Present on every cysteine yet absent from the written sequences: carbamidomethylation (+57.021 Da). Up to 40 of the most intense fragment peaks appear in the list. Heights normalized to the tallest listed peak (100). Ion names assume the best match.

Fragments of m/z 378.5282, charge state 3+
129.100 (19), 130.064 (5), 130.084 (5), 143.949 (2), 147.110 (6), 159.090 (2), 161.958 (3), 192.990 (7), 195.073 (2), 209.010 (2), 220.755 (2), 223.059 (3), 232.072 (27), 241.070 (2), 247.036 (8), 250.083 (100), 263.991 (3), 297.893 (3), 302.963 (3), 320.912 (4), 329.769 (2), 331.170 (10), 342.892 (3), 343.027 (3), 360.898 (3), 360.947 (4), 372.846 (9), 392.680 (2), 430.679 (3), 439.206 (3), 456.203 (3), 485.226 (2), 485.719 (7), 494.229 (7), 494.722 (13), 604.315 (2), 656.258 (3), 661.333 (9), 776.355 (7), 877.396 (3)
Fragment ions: {"y(1)": 147.11, "y(4)": 604.32, "y(5)": 661.33, "y(5)^2": 331.17, "y(6)": 776.36, "y(7)": 877.40, "y(7)^2": 439.21, "b(8)^2": 494.23, "y(1)-H2O": 129.10, "y(1)-NH3": 130.08, "y(8)-NH3^2": 494.72, "b(4)-NH3": 456.20, "b(7)-NH3^2": 392.68, "b(8)-H2O^2": 485.23, "b(8)-NH3^2": 485.72, "p-NH3^3": 372.85, "immonium W": 159.09}
Match: KQTDGDRWK - 99%
Modifications: none; Matched intensity: 36%; Cleavages seen: 5 of 8; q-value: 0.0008; Residues the ladder does not order: K1-Q2, D6-W8

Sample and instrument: The sample: organism: Nicotiana benthamiana. Digest: trypsin. Peptides were fragmented with HCD and the spectra were recorded on Orbitrap Exploris 480.